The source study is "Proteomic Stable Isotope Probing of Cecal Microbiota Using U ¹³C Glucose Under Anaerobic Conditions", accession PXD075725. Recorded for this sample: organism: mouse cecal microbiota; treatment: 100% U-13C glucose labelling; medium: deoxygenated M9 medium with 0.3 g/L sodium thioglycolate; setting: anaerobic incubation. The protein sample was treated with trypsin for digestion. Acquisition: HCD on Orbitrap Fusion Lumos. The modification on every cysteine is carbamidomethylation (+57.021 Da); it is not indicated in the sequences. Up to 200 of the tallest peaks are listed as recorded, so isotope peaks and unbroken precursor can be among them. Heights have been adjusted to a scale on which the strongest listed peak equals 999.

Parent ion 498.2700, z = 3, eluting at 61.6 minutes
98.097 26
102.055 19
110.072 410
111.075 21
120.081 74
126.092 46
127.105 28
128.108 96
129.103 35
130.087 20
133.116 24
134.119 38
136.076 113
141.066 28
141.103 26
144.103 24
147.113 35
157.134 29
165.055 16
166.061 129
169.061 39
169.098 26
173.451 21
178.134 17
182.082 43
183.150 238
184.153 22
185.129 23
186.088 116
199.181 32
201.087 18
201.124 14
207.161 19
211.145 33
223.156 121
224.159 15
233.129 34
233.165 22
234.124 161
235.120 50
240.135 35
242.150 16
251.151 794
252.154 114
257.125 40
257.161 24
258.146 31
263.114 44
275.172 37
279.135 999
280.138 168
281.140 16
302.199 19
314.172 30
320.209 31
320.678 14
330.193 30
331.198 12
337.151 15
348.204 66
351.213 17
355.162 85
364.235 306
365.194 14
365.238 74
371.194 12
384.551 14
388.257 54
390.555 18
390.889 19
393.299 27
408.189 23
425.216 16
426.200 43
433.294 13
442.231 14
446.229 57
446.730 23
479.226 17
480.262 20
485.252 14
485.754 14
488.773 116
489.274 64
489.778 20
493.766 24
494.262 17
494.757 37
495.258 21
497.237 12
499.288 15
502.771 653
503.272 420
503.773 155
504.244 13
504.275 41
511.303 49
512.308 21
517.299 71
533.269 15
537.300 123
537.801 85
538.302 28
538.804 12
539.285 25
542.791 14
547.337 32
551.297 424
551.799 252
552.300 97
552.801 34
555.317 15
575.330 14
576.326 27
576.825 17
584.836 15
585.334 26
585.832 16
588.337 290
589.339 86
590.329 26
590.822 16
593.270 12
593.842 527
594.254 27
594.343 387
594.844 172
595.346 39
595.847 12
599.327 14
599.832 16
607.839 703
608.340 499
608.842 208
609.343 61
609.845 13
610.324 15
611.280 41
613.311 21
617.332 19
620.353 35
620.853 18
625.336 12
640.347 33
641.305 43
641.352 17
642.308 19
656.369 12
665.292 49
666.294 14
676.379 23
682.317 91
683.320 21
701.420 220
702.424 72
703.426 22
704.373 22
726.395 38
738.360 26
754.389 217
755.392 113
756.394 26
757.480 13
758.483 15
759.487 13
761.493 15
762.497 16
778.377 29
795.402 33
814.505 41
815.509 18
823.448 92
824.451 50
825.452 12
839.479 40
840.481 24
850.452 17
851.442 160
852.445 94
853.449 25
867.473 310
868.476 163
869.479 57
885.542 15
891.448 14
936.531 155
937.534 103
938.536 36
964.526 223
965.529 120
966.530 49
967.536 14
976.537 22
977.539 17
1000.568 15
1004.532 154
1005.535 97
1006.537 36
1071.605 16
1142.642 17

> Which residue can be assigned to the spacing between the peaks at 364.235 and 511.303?
The gap comes to 147.068. The residue that fits is phenylalanine (F), residue mass 147.068.

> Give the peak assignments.
mz,ion
102.055,immonium E
110.072,immonium H
111.075,immonium H isotope
120.081,immonium F
136.076,immonium Y
182.082,y1
183.150,PI-CO internal
184.153,PI-CO internal isotope
211.145,PI internal
223.156,a2
224.159,a2 isotope
235.120,HP internal
251.151,b2
252.154,b2 isotope
279.135,y2
280.138,y2 isotope
281.140,y2 2nd isotope
320.678,b5^2+
348.204,IHP internal
364.235,b3
365.194,NIH internal
365.238,b3 isotope
493.766,b8-H2O^2+
502.771,b8^2+
503.272,b8^2+ isotope
503.773,b8^2+ 2nd isotope
504.244,LFEN internal
504.275,b8^2+ 3rd isotope
511.303,b4
512.308,b4 isotope
551.297,b9^2+
551.799,b9^2+ isotope
552.300,b9^2+ 2nd isotope
552.801,b9^2+ 3rd isotope
599.327,b10-NH3^2+
599.832,b10-NH3^2+ isotope
607.839,b10^2+
608.340,b10^2+ isotope
608.842,b10^2+ 2nd isotope
609.343,b10^2+ 3rd isotope
640.347,b5
641.352,b5 isotope
656.369,b11^2+
726.395,a6
754.389,b6
755.392,b6 isotope
756.394,b6 2nd isotope
839.479,a7
840.481,a7 isotope
850.452,b7-NH3
867.473,b7
868.476,b7 isotope
869.479,b7 2nd isotope
976.537,a8
977.539,a8 isotope
1004.532,b8
1005.535,b8 isotope
1006.537,b8 2nd isotope

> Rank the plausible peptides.
LHLFENIHPIPY
Match confidence: firm

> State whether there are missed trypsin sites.
It has none.

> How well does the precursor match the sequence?
+0.5 ppm, based on a calculated m/z of 498.2698.

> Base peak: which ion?
That peak, m/z 279.135, is y2: the last 2 residues (PY), charge 1+.